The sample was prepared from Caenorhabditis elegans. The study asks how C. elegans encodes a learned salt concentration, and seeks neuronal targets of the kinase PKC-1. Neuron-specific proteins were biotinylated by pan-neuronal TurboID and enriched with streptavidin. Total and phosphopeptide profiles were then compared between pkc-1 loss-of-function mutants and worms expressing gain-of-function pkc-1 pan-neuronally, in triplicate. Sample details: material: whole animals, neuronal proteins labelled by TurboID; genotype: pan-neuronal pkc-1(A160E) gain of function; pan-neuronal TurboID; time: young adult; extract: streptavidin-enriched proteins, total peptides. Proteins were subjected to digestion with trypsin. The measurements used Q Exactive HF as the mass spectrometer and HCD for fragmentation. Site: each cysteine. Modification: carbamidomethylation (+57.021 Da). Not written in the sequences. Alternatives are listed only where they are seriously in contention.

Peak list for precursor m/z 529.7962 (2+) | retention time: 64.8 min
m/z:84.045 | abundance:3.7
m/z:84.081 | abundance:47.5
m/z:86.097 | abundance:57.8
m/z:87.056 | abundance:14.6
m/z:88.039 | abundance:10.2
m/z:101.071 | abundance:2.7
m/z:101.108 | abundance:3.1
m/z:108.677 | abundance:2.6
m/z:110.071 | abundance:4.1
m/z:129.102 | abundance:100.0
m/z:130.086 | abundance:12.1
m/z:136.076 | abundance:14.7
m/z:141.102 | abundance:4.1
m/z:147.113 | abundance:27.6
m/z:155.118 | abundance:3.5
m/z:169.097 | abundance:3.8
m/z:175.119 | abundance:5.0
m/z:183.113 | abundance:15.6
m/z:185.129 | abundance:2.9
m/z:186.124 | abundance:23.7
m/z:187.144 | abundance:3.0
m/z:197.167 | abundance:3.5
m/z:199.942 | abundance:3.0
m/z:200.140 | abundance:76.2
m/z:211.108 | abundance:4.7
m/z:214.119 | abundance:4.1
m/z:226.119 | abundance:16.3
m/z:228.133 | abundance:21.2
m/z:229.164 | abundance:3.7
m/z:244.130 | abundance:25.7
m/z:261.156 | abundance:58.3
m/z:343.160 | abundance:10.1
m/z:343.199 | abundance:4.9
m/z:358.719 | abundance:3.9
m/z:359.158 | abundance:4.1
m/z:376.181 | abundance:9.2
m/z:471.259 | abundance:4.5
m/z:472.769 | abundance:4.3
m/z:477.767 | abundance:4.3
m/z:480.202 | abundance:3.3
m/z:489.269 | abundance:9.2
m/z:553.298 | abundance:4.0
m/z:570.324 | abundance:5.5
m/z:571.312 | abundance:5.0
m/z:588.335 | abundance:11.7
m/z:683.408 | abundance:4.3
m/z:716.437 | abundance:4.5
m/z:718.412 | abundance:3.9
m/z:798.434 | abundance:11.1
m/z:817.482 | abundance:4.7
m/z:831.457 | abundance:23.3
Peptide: NLDKVIDNK
Confidence in the match: very high, 99%
Next best: none
Chemical formula: C45H79N13O16
Intensity explained: 81%
Bonds covered: 8 of 8
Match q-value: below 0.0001
Residues whose order the peaks leave open: none
Fragment annotation: 84.081 is immonium K-17, 86.097 is immonium L/I, 87.056 is a1, 88.039 is immonium D, 101.108 is immonium K, 129.102 is y1-18, 130.086 is y1-17, 147.113 is y1, 200.140 is a2, 211.108 is b2-17, 228.133 is b2, 244.130 is y2-17, 261.156 is y2, 343.160 is b3, 343.199 is internal DKV, 358.719 is y6^2+, 359.158 is y3-17, 376.181 is y3, 471.259 is b4, 472.769 is y8^2+, 489.269 is y4, 553.298 is b5-17, 570.324 is b5, 571.312 is y5-17, 588.335 is y5, 683.408 is b6, 716.437 is y6, 798.434 is b7, 831.457 is y7